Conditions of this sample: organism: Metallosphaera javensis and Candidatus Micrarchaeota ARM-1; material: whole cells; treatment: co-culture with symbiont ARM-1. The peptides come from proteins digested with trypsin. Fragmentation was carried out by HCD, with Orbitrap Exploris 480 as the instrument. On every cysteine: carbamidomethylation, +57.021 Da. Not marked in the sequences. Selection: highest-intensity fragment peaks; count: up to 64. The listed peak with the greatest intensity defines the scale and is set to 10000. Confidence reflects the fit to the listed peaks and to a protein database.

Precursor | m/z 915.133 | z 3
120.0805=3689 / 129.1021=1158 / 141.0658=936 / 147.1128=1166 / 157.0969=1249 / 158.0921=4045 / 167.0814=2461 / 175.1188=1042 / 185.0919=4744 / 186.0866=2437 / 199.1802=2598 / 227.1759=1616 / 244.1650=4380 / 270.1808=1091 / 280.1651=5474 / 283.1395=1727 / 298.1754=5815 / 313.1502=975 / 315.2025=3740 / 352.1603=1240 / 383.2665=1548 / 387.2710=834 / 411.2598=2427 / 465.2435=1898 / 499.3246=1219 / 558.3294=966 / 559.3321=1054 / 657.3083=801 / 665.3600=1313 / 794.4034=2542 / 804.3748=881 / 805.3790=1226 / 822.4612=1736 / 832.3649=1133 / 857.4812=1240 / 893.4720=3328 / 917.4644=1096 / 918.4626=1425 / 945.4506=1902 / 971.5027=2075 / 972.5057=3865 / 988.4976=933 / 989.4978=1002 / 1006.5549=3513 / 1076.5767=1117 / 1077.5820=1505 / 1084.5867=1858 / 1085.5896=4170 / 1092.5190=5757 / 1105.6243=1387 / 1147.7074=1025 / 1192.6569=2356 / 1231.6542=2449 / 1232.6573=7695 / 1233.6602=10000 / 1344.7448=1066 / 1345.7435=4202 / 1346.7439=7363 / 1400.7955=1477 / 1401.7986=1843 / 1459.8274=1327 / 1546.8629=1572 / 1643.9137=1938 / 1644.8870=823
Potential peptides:
  KGTESDVDLFPTNFSVLVEYDVLR (probable, 90%)
Modified residues: none; Molecular formula: C124H191N29O41; Calculated mass: 2742.3752 Da; Share of listed intensity explained: 23%; Bond coverage: 11 of 23; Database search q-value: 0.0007; Observed mass: 2742.377 Da
Peak annotations:
120.0805 → imm(F)
158.0921 → y1-NH3
175.1188 → y1
313.1502 → int. PTN
387.2710 → y3
665.3600 → y5
794.4034 → y6
804.3748 → a8
832.3649 → b8
893.4720 → y7
945.4506 → b9
1006.5549 → y8
1092.5190 → b10
1105.6243 → y9
1192.6569 → y10